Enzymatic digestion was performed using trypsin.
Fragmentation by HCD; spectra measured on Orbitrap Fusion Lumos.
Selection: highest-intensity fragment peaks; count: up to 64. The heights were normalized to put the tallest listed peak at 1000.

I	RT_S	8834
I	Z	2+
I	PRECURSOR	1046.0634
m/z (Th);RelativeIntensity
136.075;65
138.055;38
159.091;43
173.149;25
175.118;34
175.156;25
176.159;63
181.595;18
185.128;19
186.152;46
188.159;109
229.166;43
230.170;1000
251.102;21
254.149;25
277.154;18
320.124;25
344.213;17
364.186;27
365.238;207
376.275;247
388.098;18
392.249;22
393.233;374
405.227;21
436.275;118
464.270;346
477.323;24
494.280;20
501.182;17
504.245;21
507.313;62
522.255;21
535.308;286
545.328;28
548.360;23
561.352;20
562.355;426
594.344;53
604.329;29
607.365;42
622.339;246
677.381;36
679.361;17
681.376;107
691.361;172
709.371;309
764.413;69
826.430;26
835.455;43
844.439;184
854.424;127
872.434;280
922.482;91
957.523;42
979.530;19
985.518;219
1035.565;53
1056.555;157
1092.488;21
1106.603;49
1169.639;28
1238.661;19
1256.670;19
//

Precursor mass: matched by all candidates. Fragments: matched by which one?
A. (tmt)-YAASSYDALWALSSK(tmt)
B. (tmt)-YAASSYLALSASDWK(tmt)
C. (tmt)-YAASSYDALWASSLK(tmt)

B
The b and y ion matches total 7 for A, 18 for B and 7 for C.

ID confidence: 0.99
Assigned peaks: 136.075 immonium Y, 159.091 immonium W, 185.128 internal LA, 230.170 whole tag, 251.102 internal SY, 277.154 internal YL, 364.186 internal SYL, 365.238 a1, 376.275 y1, 393.233 b1, 436.275 a2, 464.270 b2, 507.313 a3, 535.308 b3, 545.328 y2-NH3, 562.355 y2, 594.344 a4, 604.329 b4-H2O, 622.339 b4, 677.381 y3, 681.376 a5, 691.361 b5-H2O, 709.371 b5, 764.413 y4, 835.455 y5, 844.439 a6, 854.424 b6-H2O, 872.434 b6, 922.482 y6, 957.523 a7, 985.518 b7, 1035.565 y7, 1056.555 b8, 1106.603 y8, 1169.639 b9, 1238.661 b10-H2O, 1256.670 b10